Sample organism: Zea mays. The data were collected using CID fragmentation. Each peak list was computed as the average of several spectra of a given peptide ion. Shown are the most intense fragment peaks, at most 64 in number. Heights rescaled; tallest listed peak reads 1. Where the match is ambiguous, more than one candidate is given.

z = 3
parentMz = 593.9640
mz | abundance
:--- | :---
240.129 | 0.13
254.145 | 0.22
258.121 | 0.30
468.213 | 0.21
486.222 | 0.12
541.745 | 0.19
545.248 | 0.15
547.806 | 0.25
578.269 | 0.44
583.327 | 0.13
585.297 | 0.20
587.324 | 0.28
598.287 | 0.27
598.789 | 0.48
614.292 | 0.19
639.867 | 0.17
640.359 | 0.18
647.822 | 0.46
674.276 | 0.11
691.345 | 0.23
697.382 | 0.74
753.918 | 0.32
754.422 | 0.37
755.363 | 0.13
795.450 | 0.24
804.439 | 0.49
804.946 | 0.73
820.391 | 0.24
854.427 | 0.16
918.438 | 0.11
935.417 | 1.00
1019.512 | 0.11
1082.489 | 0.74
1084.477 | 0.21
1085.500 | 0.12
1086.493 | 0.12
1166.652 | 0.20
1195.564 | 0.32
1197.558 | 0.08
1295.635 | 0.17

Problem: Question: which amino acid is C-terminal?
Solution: K, lysine.

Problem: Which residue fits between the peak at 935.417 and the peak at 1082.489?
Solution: The step is 147.072; phenylalanine (F) has residue mass 147.068 and matches it.

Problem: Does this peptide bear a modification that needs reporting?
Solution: No.

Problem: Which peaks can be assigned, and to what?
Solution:
  468.213 y7²⁺
  486.222 b4
  541.745 y8²⁺
  545.248 IHYM internal
  578.269 y4
  585.297 b5
  598.287 y9²⁺
  647.822 y10²⁺
  691.345 y5
  820.391 y6
  935.417 y7
  1082.489 y8
  1195.564 y9

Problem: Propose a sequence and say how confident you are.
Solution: EVAWVIFDEIHYMK (0.99)

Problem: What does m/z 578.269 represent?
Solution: The peak at m/z 578.269 belongs to y4, i.e. the last 4 residues (HYMK), charge 1+.

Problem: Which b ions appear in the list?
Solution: b4 and b5.